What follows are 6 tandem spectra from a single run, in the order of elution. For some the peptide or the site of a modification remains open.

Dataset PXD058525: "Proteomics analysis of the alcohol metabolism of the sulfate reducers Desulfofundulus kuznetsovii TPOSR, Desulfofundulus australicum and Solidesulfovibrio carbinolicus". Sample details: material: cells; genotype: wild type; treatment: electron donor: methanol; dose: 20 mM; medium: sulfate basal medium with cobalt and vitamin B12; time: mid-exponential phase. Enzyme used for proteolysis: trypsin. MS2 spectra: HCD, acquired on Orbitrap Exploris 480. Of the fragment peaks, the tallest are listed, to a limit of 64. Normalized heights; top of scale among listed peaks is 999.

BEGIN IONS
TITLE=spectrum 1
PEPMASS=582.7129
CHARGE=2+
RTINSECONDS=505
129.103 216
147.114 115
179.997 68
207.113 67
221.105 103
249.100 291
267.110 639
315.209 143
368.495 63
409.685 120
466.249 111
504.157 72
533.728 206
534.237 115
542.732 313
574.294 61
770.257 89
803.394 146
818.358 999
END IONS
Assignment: no peptide assigned
Observed mass: 1163.411 Da

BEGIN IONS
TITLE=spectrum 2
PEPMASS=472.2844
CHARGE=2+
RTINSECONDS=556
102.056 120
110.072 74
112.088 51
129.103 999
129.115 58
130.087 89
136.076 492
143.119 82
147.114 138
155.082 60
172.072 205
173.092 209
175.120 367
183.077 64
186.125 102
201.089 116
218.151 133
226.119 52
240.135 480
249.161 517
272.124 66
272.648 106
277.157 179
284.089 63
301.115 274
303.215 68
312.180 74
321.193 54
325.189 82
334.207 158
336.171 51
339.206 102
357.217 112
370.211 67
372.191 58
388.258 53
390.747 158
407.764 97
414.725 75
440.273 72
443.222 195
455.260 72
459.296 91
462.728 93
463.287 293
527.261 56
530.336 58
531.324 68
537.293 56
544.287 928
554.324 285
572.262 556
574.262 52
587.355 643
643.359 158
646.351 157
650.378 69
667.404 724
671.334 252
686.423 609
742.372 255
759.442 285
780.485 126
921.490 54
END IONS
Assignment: EKVGAAGIAK
Chance of being right: 0.99
Modifications: none
Elemental formula: C41H74N12O13
Monoisotopic mass: 942.5498 Da
Cleavages seen: 8 of 9
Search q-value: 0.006
Observed mass: 942.554 Da
Order not fixed by the main ion series: G7-I8
Labelled peaks:
147.11,y1 +K
218.15,y2 +A
388.26,y4 +GI
459.30,y5 +A
530.34,y6 +A
587.36,y7 +G
686.42,y8 +V
407.76,y9^2+ +K
357.22,b3 +EKV
129.10,y1-18
130.09,y1-17
240.14,b2-18
339.21,b3-18
102.06,a1
Apparently also in the isolation window: YLLNHKR, 2+, precursor 472.28. Ions: y1 175.12, b2 277.16, y2 303.22, y3 440.27, y4 554.32, y5 667.40, y6 780.49

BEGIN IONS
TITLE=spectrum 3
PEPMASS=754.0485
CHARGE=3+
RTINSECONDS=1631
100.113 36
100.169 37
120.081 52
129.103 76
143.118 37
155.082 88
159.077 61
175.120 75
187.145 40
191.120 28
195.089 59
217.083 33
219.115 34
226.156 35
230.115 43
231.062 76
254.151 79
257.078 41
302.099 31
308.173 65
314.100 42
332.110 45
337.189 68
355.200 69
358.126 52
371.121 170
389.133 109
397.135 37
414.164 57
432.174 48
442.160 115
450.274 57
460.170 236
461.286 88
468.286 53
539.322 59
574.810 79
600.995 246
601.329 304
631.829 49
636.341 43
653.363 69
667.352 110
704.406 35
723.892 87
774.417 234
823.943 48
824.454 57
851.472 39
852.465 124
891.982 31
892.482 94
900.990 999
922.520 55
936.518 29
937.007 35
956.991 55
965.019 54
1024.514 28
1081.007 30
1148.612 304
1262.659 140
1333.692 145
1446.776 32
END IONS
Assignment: unassigned
Observed mass: 2259.124 Da

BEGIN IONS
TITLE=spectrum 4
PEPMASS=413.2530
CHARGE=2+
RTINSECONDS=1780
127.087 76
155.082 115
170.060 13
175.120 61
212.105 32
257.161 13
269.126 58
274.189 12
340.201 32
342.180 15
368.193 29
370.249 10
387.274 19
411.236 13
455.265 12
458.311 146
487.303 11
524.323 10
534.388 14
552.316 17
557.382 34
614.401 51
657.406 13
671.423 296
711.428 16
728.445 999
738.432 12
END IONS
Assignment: GPINVAVR
Chance of being right: 0.35
Close rivals: PNGLLVGR, probability 0.25
Another sequence also explains some of the peaks.
Observed mass: 824.491 Da
Labelled peaks, taking the likeliest candidate:
175.12,y1 +R
274.19,y2 +V
671.42,y6
155.08,b2 +GP
552.32,b6
257.16,y2-17
127.09,a2
524.32,a6

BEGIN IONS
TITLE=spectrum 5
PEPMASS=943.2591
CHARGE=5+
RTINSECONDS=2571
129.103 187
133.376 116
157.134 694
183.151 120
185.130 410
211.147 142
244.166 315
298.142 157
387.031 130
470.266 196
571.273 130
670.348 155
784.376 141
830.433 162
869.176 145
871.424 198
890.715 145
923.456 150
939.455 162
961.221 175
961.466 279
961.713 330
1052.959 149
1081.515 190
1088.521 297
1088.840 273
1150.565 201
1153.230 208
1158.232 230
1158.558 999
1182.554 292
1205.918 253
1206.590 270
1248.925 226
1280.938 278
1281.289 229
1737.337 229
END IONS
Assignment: unidentified
Observed mass: 4711.259 Da

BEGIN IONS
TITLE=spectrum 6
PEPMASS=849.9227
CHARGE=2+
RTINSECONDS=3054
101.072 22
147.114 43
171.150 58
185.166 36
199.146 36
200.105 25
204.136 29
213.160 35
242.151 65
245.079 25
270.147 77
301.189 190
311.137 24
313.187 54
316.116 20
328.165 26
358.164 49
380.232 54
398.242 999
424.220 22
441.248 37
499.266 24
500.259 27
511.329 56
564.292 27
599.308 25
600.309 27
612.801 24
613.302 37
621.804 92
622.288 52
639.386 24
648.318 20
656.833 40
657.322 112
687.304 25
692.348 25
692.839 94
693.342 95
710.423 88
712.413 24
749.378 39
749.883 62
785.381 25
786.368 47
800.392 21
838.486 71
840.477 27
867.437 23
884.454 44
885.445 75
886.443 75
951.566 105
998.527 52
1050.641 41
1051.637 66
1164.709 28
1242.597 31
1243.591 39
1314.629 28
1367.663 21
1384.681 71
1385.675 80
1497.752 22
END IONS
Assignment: not identified
Observed mass: 1697.831 Da
A peptide near this m/z would explain some peaks: VVNGQTGEVLEDAALVLQAQLPPGK, 3+, precursor 849.47. Ions: y1 147.11, b2 199.15, y2 204.14, y3 301.19, b3 313.19, y4 398.24, y6 639.39, y7 710.42, b8 785.38, y9 951.57